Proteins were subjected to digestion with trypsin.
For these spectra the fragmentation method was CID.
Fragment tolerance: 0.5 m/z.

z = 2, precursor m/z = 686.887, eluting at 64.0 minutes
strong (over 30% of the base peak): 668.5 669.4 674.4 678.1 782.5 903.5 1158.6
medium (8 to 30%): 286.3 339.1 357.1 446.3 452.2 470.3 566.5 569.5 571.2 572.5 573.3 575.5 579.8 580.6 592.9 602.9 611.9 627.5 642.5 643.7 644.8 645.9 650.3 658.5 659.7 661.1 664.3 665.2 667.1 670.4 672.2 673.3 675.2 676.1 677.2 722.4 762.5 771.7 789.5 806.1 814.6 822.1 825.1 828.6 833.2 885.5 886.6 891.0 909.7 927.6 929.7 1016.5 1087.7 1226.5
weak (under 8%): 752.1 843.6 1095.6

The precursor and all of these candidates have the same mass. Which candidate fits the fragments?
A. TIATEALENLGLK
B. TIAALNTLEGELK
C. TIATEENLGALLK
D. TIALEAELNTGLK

The answer is B. b and y ions that find a matching peak: 6 for A, 14 for B, 6 for C and 5 for D.

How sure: very high
Peaks accounted for: {"b3": 286.3, "b4-H2O": 339.1, "b4": 357.1, "y4": 446.3, "b5-H2O or y8²⁺": 452.2, "b5": 470.3, "y5": 575.5, "y11²⁺": 579.8, "parent-H2O²⁺": 678.1, "y7": 789.5, "y8-H2O": 885.5, "y8-H2O iso1": 886.6, "y8": 903.5, "b9": 927.6, "y9": 1016.5, "y10": 1087.7, "b11-H2O": 1095.6, "y11": 1158.6, "b12": 1226.5}